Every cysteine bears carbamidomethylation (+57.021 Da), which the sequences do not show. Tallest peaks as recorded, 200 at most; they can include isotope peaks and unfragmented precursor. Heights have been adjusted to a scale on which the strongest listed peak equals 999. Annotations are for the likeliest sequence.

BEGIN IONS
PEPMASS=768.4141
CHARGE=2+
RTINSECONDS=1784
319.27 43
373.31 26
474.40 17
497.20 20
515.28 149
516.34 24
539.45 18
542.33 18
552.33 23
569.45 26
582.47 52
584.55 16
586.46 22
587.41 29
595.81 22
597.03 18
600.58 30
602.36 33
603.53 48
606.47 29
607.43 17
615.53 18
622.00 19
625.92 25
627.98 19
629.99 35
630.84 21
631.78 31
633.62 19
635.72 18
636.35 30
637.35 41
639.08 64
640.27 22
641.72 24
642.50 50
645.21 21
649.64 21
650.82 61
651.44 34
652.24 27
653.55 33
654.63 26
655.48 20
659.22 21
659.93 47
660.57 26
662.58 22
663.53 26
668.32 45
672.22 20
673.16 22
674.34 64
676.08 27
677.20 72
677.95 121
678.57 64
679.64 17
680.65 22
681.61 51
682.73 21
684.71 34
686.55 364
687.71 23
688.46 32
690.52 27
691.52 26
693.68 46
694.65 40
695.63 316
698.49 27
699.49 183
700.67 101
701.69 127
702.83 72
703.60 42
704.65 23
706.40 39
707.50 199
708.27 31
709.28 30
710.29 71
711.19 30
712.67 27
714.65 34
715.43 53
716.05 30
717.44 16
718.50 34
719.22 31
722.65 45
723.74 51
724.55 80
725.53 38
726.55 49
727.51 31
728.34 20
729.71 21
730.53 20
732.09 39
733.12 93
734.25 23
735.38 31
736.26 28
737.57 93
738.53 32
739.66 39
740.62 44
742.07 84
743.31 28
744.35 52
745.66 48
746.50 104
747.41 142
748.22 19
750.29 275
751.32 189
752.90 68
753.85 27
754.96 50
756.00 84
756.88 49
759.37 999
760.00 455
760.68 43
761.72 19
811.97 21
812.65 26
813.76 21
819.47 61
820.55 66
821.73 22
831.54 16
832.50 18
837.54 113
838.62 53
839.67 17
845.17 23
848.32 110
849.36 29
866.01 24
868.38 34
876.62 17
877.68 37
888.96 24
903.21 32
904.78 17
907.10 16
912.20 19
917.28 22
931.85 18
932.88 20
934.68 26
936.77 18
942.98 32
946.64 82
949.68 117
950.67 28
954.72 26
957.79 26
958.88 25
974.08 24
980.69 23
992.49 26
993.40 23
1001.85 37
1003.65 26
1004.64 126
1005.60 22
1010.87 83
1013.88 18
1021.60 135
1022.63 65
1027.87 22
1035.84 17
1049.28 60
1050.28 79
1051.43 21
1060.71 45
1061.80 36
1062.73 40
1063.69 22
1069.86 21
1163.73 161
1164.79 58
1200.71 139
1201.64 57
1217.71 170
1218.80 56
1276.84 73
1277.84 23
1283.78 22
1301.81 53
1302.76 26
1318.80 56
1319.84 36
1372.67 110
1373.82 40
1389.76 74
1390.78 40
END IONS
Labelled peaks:
- y3, 319.27
- y5, 515.28
- y6, 602.36
- y7, 699.49
- y9, 949.68
- y10, 1062.73
- y11, 1163.73
- y12, 1276.84
- b3, 373.31
- b5, 587.41
- b7, 837.54
- b8, 934.68
- b9, 1021.60
- b11, 1217.71
- b12, 1318.80
- b5-18, 569.45
- b6-18, 706.40
- b6-17, 707.50
- b7-17, 820.55
- b9-18, 1003.65
- b9-17, 1004.64
- b11-17, 1200.71
- b13-18^2+, 686.55
- b13^2+ or y13-18^2+, 695.63
- precursor-18^2+, 759.37
- y5 isotope, 516.34
- y7 isotope, 700.67
- b7-17 isotope, 821.73
- b7 isotope, 838.62
- y9 isotope, 950.67
- b9-17 isotope, 1005.60
- b9 isotope, 1022.63
- y10 isotope, 1063.69
- y11 isotope, 1164.79
- b11-17 isotope, 1201.64
- b11 isotope, 1218.80
- y12 isotope, 1277.84
- b12 isotope, 1319.84
Best hit: QMITIHLPSPVTAQ, probability 0.99
Modifications: none; Calculated monoisotopic mass: 1534.8177 Da; Intensity explained: 38%; Bonds covered: 9 of 13; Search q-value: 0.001; Taxon: Homo sapiens; Specificity: one end was not made by the enzyme; Stretches of unproven order: Q1-M2, H6-L7, P10-V11, A13-Q14

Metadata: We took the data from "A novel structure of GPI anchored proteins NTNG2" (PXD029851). The sample material stems from Homo sapiens. Conditions of this sample: strain: Expi293F; material: purified protein from PI-PLC-released cell supernatant; genotype: transient expression of HA-NTNG2; extract: HA affinity purification, in-gel chymotrypsin digest. Proteins were digested with chymotrypsin. What were the spectra measured on? LTQ Orbitrap Velos. Fragment tolerance: 0.5 m/z.